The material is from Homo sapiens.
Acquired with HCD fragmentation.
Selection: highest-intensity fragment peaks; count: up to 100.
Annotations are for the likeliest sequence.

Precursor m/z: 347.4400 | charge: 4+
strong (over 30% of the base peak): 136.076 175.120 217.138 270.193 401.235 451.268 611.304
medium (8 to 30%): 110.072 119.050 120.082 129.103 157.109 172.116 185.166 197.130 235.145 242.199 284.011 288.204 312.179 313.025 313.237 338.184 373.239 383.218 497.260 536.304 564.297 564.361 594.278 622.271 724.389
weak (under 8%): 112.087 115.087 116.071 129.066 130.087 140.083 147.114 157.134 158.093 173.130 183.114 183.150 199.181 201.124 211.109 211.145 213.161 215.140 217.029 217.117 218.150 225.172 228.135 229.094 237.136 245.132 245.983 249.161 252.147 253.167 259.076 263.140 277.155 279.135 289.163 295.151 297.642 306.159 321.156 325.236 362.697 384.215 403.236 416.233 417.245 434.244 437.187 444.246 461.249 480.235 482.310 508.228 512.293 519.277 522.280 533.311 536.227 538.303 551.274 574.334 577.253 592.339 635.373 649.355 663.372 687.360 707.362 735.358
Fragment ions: y1 = 175.120, y2 = 312.179, y3 = 383.218, y4 = 497.260, y5 = 611.304, y5²⁺ = 306.159, y6 = 724.389, y6²⁺ = 362.697, b2 = 270.193, b3 = 401.235, b4 = 564.297, b5 = 663.372, y1-H2O = 157.109, y1-NH3 = 158.093, y2-NH3 = 295.151, y4-NH3 = 480.235, y5-NH3 = 594.278, y5-NH3²⁺ = 297.642, y6-NH3 = 707.362, b2-NH3 = 253.167, a2 = 242.199, a3 = 373.239, a4 = 536.304, a5 = 635.373, internal VI-CO = 185.166, internal VI = 213.161, internal LM-CO = 217.138, internal IN = 228.135, internal NN = 229.094, internal YV-CO = 235.145, internal LM = 245.132, internal YV = 263.140, H immonium = 110.072, R-NH3 immonium = 112.087, Y immonium = 136.076
Leading candidate: RLMYVINNAHR, 90%
Mods: none | Mass error: -3.0 ppm | Bond coverage: 9 of 10 | Neutral mass: 1385.731 Da | Order not fixed by the main ion series: R1-L2